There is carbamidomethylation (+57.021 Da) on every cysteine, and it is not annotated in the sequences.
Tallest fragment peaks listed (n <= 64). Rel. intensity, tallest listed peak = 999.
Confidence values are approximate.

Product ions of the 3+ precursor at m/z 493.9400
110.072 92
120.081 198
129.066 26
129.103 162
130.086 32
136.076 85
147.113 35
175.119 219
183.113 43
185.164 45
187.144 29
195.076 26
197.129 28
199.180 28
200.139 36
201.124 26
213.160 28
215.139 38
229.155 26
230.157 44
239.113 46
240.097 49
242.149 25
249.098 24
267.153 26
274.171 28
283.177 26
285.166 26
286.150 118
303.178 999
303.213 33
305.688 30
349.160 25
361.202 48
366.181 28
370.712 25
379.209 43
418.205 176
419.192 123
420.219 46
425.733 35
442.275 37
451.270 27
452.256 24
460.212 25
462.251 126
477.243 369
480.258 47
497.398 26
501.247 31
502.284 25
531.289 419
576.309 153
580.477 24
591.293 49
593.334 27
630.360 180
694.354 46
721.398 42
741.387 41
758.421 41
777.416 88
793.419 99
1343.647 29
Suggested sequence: LQHTLQQVLDQR selected as M+1, 0.90
Modifications: none | Molecular formula: C63H107N21O20 | Protein: DNA fragmentation factor subunit alpha (DFFA, O00273) | Residues: 171-182 | Organism: Homo sapiens
Peak labels:
110.072 92 imm H
120.081 198 ?
129.066 26 ?
129.103 162 ?
130.086 32 ?
136.076 85 ?
147.113 35 ?
175.119 219 y1
183.113 43 ?
185.164 45 int. VL-CO
187.144 29 int. TL-CO
195.076 26 ?
197.129 28 int. TL-H2O
199.180 28 ?
200.139 36 ?
201.124 26 ?
213.160 28 int. VL
215.139 38 int. TL
229.155 26 ?
230.157 44 ?
239.113 46 int. HT
240.097 49 ?
242.149 25 b2
249.098 24 ?
267.153 26 ?
274.171 28 ?
283.177 26 ?
285.166 26 y2-H2O
286.150 118 y2-NH3
303.178 999 y2
303.213 33 ?
305.688 30 ?
349.160 25 ?
361.202 48 b6^2
366.181 28 ?
370.712 25 y6-H2O^2
379.209 43 b3
418.205 176 y3
419.192 123 ?
420.219 46 ?
425.733 35 ?
442.275 37 ?
451.270 27 ?
452.256 24 ?
460.212 25 ?
462.251 126 b4-H2O
477.243 369 ?
480.258 47 b4
497.398 26 ?
501.247 31 ?
502.284 25 ?
531.289 419 y4
576.309 153 b5-NH3
580.477 24 ?
591.293 49 ?
593.334 27 b5
630.360 180 y5
694.354 46 ?
721.398 42 b6
741.387 41 y6-NH3
758.421 41 y6
777.416 88 ?
793.419 99 ?
1343.647 29 ?

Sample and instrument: Source organism: Homo sapiens. The protease here was trypsin. These are HCD spectra.